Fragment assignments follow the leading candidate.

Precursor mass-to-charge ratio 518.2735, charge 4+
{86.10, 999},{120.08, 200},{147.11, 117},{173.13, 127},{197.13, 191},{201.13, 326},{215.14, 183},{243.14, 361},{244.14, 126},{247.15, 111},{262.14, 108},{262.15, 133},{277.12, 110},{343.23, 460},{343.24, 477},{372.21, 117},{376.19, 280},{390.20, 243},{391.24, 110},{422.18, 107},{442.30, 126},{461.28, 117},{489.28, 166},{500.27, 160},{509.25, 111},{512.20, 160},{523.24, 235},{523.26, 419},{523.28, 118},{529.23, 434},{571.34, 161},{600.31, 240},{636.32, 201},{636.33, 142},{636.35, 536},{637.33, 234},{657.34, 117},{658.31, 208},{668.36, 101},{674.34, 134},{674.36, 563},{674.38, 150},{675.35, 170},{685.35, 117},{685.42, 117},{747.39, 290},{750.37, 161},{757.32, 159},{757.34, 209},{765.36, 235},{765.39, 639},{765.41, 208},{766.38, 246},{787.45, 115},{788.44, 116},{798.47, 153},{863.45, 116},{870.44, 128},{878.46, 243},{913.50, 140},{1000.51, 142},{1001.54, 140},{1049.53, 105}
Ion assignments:
m/z 147.11: y1
m/z 442.30: y4
m/z 571.34: y5
m/z 798.47: y7
m/z 913.50: y8
m/z 529.23: b5
m/z 757.34: b7
m/z 870.44: b8
m/z 668.36: y6-NH3
m/z 512.20: b5-NH3
m/z 86.10: imm(L/I)
Best match: LDGNELDLSLSDLNEVPVK - highly likely, 90%
Elemental formula: C89H148N22O34
Backbone bonds with an ion: 8 of 18
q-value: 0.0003
Source protein: Leucine-rich repeat-containing protein 59 (LRRC59, Q96AG4)
Position in protein: 15-33
Organism: Homo sapiens
Order not shown by the fragments: L1-E5, L6-D7, S9-S11, L13-N14, V16-V18

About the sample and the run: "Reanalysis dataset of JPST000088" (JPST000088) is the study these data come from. This one is from Homo sapiens. Human dermal fibroblast proteome digested, analysed without prefractionation on a two-meter-long monolithic silica C18 capillary column coupled to a TripleTOF 5600; searched with ProteinPilot, X!Tandem and Comet at 1% FDR. Protein cleavage by trypsin. Measurements were performed with TripleTOF 5600 as the instrument.